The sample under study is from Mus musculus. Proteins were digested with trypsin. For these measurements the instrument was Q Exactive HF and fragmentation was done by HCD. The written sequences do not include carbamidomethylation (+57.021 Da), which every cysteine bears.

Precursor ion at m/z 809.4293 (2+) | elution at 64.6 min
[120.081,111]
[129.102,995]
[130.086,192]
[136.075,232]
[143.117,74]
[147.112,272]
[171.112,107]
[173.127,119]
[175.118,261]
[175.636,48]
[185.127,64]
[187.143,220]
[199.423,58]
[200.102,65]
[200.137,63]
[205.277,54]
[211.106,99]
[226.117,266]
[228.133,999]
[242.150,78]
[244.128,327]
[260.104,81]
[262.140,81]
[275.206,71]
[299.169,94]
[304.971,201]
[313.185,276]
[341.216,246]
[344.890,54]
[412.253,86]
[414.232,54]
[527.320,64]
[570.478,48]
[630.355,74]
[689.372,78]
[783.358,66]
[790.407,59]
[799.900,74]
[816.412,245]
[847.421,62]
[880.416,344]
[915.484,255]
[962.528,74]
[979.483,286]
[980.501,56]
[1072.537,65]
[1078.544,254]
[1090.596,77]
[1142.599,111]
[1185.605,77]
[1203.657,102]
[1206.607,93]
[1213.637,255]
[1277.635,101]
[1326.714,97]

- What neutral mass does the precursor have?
  The value is 1616.844 Da, the product of (m/z − 1.00728) and 2.

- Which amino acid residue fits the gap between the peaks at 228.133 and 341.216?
  The distance between the peaks is 113.083, which fits the residue mass of leucine or isoleucine (L/I), 113.084.

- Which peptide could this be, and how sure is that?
  VQIAQVVGESTAM(ox)LR
Reliability: very high, 99%

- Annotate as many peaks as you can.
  {"175.118": "y1", "880.416": "y8", "979.483": "y9", "1078.544": "y10", "1206.607": "y11", "1277.635": "y12", "228.133": "b2", "341.216": "b3", "412.253": "b4", "630.355": "y6-CH4SO", "816.412": "y8-CH4SO", "915.484": "y9-CH4SO", "211.106": "b2-NH3", "200.137": "a2", "299.169": "internal AQV", "313.185": "internal QIA"}

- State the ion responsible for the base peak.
  You are looking at b2 at m/z 228.133, which corresponds to the first 2 residues (VQ), charge 1+.

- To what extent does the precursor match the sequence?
  A theoretical m/z of 809.4351 puts the error at -7.1 ppm.